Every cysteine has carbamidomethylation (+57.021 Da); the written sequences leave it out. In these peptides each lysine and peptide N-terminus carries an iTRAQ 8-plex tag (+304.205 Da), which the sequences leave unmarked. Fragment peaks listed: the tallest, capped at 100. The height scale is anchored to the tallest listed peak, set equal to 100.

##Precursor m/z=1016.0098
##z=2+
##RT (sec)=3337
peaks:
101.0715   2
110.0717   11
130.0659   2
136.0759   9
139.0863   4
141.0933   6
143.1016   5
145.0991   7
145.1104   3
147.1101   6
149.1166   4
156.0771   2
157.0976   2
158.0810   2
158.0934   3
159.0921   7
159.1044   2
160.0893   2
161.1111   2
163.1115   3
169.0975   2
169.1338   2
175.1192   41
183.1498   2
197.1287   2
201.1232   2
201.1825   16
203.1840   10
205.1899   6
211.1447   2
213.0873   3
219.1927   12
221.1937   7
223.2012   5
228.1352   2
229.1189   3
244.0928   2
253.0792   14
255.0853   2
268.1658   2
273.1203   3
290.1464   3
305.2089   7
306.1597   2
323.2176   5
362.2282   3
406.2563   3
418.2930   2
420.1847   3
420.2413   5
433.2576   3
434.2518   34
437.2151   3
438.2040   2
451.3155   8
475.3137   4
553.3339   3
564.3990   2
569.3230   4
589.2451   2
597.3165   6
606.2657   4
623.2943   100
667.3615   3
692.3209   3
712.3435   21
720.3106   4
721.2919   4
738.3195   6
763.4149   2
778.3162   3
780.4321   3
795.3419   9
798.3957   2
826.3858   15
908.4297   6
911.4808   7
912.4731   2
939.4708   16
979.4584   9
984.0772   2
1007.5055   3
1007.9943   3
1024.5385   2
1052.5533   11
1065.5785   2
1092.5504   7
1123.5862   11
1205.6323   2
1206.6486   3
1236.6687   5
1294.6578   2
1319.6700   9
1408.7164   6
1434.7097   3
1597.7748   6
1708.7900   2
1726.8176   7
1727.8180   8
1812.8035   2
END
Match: EYDNLLAIGN(+0.98)WFDR [confident]
Theoretical neutral mass: 2030.0052 Da
Error: -0.1 ppm
Precursor neutral mass: 2030.005 Da
Stretches of unproven order: none
Ions assigned:
y1 175.12
y2 290.15
y3 437.22
y4 623.29
y5 738.32
y6 795.34
y7 908.43
y8 979.46
y9 1092.55
y10 1205.63
y11 1319.67
y12 1434.71
y13 1597.77
b1 434.25
b2 597.32
b3 712.34
b4 826.39
b5 939.47
b6 1052.55
b7 1123.59
b8 1236.67
b10 1408.72
y1-NH3 158.09
y2-NH3 273.12
y3-NH3 420.18
y4-NH3 606.27
y5-H2O 720.31
y5-NH3 721.29
y6-NH3 778.32
a1 406.26
a2 569.32
a4 798.40
a5 911.48
parent-NH3++ 1007.51
internal NL 228.14
immonium Y 136.08
immonium W 159.09

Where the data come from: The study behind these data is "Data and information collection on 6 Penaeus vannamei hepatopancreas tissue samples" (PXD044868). Organism(s): Penaeus vannamei. Sample details: material: hepatopancreas; treatment: white spot syndrome virus infection; time: 12 h post infection. Digestion was done with trypsin. Data acquired on Q Exactive HF.